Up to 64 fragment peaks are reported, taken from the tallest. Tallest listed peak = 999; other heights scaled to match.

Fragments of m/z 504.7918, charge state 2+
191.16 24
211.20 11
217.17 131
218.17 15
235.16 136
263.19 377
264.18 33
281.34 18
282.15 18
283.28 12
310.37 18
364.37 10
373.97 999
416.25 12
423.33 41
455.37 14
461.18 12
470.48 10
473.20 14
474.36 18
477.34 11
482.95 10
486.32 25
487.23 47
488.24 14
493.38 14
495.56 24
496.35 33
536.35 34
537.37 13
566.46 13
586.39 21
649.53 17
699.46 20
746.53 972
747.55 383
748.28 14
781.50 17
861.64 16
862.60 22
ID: FDPILLYK, 0.99
Theoretical neutral mass: 1007.5692 Da
Share of listed intensity explained: 83%
Bond coverage: 5 of 7
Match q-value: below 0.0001
Residues the ladder does not order: F1-D2, P3-I4
Peak identities:
a2 235.16
b2 263.19
y6^2+ 373.97
y3 423.33
y4 536.35
y4 iso1 537.37
b5 586.39
b6 699.46
y6 746.53
y6 iso1 747.55
b7 862.60

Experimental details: Organisms in this study: Bathymodiolus thermophilus and Bathymodiolus azoricus. Conditions of this sample: material: gill tissue. Proteins were proteolysed with trypsin. MS2 resolution: low (0.5 m/z tolerance).